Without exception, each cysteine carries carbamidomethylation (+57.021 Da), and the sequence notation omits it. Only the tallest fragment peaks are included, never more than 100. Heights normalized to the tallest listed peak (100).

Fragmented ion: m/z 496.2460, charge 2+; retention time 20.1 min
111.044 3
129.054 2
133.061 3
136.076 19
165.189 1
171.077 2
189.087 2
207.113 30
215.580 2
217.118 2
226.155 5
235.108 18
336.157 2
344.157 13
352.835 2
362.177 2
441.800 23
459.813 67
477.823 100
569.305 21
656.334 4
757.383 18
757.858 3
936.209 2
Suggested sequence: YATSPKPNN, high
Mods: none; Elemental formula: C43H66N12O15; Monoisotopic mass: 990.4771 Da; Explained intensity: 37%; Cleavages seen: 5 of 8; Precursor neutral mass: 990.477 Da
Peak identities:
* 133.06 = y1
* 136.08 = immonium Y
* 207.11 = a2
* 235.11 = b2
* 336.16 = b3
* 344.16 = y3
* 569.31 = y5
* 656.33 = y6
* 757.38 = y7

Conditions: Origin (species): Homo sapiens. The fragments were produced by HCD.